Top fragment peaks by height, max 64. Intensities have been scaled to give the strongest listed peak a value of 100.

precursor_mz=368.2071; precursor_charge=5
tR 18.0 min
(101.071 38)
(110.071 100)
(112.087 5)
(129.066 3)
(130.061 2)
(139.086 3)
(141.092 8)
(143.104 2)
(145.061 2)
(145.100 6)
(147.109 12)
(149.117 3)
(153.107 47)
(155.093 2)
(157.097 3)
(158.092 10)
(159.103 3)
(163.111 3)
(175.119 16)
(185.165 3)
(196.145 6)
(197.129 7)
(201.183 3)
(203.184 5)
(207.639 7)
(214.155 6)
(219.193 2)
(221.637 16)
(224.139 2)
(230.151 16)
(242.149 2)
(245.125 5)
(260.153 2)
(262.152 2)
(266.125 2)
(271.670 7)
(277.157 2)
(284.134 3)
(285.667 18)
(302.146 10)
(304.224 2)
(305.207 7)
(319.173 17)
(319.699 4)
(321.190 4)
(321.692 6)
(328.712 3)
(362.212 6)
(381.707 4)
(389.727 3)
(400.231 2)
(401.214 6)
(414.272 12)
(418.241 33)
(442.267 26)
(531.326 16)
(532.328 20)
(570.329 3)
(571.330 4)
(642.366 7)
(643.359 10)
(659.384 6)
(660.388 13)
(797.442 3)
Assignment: [iTRAQ8plex]-HQALQAEIAGLEPR
Reliability: 75%
Other contenders: something else, probability 25%
Assigned peaks:
110.071,imm. H
101.071,imm. Q
442.267,b1
285.667,b2^2
175.119,y1
221.637,b1^2
414.272,a1
158.092,y1-NH3
642.366,y6
401.214,y3
112.087,imm. R-NH3
321.190,b3^2
571.330,y5
570.329,b2
277.157,b2-NH3^2
242.149,int. IAG

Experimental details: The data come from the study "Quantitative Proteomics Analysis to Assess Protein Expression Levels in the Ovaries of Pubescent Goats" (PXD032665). The biological material was derived from Capra hircus. Experimental condition: strain: Anhui white goat; material: ovary; itraq mix: prepubertal and pubertal ovaries. The digest was prepared with trypsin. Instrument for these spectra: Q Exactive HF.